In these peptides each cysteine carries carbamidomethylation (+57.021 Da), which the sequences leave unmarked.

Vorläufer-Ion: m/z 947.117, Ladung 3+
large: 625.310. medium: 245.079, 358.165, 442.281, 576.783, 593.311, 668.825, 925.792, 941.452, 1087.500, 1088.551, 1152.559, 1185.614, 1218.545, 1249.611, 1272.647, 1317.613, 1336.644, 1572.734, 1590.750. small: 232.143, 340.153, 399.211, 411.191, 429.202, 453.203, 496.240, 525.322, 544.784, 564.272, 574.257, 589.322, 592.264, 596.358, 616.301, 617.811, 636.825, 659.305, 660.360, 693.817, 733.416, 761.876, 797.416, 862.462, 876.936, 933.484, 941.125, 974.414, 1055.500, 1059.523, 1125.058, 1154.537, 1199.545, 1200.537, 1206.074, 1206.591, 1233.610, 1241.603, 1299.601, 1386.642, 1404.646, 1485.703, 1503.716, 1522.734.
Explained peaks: 625.310 [y11^2] | 593.311 [y11-CH4SO^2] | 1249.611 [y11] | 1152.559 [y10] | 1185.614 [y11-CH4SO] | 668.825 [y12^2] | 442.281 [y4] | 941.452 [p-NH3^3] | 1590.750 [b14] | 1317.613 [b11] | 1087.500 [b9] | 1572.734 [b14-H2O] | 358.165 [b3] | 1336.644 [y12] | 925.792 [p-CH4SO^3] | 1218.545 [b10] | 576.783 [y10^2] | 245.079 [b2] | 1272.647 [y12-CH4SO] | 974.414 [b8] | 660.360 [y6] | 429.202 [b4] | 1485.703 [b13-H2O] | 941.125 [p-H2O^3] | 693.817 [b12-H2O^2] | 411.191 [b4-H2O] | 636.825 [y12-CH4SO^2] | 1386.642 [b12-H2O] | 340.153 [b3-H2O] | 733.416 [y7-CH4SO] | 659.305 [b11^2] | 589.322 [y5] | 797.416 [y7] | 232.143 [y2] | 596.358 [y6-CH4SO] | 1206.074 [y21^2] | 453.203 [internal PPEE] | 616.301 [y11-H2O^2] | 761.876 [y14^2] | 1200.537 [b10-H2O] | 876.936 [y16^2] | 1404.646 [b12] | 544.784 [y10-CH4SO^2] | 399.211 [y7^2] | 525.322 [y5-CH4SO] | 592.264 [b5] | 574.257 [b5-H2O] | 1055.500 [y9] | 1522.734 [y14] | 862.462 [y8-CH4SO] | 1299.601 [b11-H2O] | 496.240 [internal MNHI] | 933.484 [y17^2] | 1503.716 [b13] | 564.272 [a5] | 1199.545 [b21^2] | 1241.603 [y22^2]
Suggested sequence: EDLAYMNHIMVSVSPPEEHAM[+15.9949]PIGR (secure)
PTMs: oxidation on M21
Formula: C122H191N33O39S3
Calculated monoisotopic mass: 2838.3139 Da
Source protein: Transcription factor ETV6 (ETV6, P41212)
Measured neutral mass: 2838.329 Da

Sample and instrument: Organism: Homo sapiens. Digestion: trypsin. Fragmented by HCD.